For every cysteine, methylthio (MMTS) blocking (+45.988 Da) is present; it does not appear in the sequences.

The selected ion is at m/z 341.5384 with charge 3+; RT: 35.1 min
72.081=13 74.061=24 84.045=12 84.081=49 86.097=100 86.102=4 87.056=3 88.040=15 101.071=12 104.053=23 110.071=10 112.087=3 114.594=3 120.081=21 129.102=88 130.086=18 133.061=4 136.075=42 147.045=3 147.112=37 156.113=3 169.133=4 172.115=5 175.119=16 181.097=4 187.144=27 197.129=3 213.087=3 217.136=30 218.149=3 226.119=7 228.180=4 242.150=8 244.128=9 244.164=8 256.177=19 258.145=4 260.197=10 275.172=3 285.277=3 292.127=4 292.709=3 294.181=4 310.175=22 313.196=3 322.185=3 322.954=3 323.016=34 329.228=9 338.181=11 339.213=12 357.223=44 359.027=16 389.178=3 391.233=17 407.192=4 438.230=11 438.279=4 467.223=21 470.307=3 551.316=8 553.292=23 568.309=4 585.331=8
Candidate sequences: {"RVTIDKYK": "99%"}
Modifications: none
Formula: C46H79N13O13
Bond coverage: 6 of 7
Protein's organism: Saccharomyces cerevisiae
Order not shown by the fragments: R1-V2
Peak labels: 86.10 [immonium L/I] | 129.10 [y1-H2O] | 84.08 [immonium K-NH3] | 357.22 [b3] | 136.08 [immonium Y] | 147.11 [y1] | 74.06 [y1++] | 553.29 [y4] | 310.18 [y2] | 120.08 [b2-NH3++] | 256.18 [b2] | 130.09 [y1-NH3] | 88.04 [immonium D] | 72.08 [immonium V] | 339.21 [b3-H2O] | 329.23 [a3] | 244.13 [internal DK] | 585.33 [b5] | 438.28 [y3] | 228.18 [a2] | 568.31 [b5-NH3] | 407.19 [internal DKY] | 470.31 [b4] | 112.09 [immonium R-NH3]

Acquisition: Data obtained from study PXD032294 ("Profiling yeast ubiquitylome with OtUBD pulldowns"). Taxonomy: Saccharomyces cerevisiae. Recorded for this sample: material: whole cell lysate, affinity pulldown eluate; medium: YPD; time: mid-exponential phase. Digest: trypsin. Acquired on Q Exactive.